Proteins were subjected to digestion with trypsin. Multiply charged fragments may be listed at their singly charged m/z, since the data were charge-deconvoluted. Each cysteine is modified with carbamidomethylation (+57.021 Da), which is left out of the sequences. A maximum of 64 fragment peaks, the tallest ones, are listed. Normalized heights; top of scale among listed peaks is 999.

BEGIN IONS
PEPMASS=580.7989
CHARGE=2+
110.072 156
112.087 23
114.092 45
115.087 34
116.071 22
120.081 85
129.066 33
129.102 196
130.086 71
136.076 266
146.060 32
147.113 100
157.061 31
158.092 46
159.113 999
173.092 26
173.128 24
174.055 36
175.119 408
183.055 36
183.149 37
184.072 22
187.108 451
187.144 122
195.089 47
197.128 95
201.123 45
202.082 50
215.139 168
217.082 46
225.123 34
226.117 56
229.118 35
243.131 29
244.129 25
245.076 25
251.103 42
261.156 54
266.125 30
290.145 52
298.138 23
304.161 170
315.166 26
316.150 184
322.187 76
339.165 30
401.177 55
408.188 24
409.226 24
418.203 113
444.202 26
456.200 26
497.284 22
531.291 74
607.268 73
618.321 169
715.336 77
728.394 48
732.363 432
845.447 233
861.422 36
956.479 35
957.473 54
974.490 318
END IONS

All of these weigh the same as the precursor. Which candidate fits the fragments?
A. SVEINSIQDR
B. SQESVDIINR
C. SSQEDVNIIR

Answer: A (SVEINSIQDR). The b and y ions that match come to 10 for A, 1 for B and 1 for C.

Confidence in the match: firm, 99%
Ion assignments: 159.11 is a2, 187.11 is b2, 732.36 is y6, 175.12 is y1, 974.49 is y8, 845.45 is y7, 316.15 is b3, 618.32 is y5, 418.20 is y3, 715.34 is y6-17, 531.29 is y4, 401.18 is y3-17, 290.15 is y2, 202.08 is int(NS), 158.09 is y1-17, 201.12 is int(SI), 229.12 is int(VE), 956.48 is y8-18, 315.17 is int(INS), 173.13 is int(SI-28), 298.14 is b3-18, 112.09 is immonium R-17, 184.07 is int(NS-18)